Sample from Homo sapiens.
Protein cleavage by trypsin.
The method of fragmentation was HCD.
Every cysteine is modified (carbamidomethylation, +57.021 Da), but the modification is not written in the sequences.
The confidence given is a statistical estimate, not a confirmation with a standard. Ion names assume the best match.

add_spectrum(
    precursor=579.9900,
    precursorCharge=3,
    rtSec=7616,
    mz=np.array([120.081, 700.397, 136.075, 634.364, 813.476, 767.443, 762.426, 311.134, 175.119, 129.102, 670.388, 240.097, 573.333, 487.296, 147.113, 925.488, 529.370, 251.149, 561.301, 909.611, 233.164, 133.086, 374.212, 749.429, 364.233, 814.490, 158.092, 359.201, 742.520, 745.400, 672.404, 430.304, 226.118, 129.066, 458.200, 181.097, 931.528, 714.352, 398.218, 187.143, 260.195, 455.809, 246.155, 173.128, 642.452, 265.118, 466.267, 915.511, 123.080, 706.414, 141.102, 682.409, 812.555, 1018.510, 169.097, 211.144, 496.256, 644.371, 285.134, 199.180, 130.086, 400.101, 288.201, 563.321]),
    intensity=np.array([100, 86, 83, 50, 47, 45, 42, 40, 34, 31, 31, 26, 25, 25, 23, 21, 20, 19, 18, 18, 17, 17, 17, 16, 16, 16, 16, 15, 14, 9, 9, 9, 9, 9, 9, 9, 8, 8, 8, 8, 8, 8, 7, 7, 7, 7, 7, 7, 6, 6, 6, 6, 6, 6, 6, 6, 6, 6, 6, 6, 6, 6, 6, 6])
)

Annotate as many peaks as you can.
120.081 -> immonium F | 136.075 -> immonium Y | 158.092 -> y1-NH3 | 175.119 -> y1 | 246.155 -> y2 | 374.212 -> y3 | 487.296 -> y4 | 634.364 -> y5 | 672.404 -> a6 | 700.397 -> b6 | 745.400 -> y6-NH3 | 762.426 -> y6 | 813.476 -> b7 | 925.488 -> y7

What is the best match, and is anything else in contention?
{"RLTLSEIYQFLQAR": 0.99}

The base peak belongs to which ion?
The annotation at m/z 120.081 is immonium F, which stands for the immonium ion of phenylalanine.

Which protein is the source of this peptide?
Forkhead box protein F2 (FOXF2, Q12947), residues 120 to 133.

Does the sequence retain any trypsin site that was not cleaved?
No cut occurred after R1, so the count is 1.

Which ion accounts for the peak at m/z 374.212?
Peak at m/z 374.212, assigned y3: the last 3 residues (QAR), charge 1+.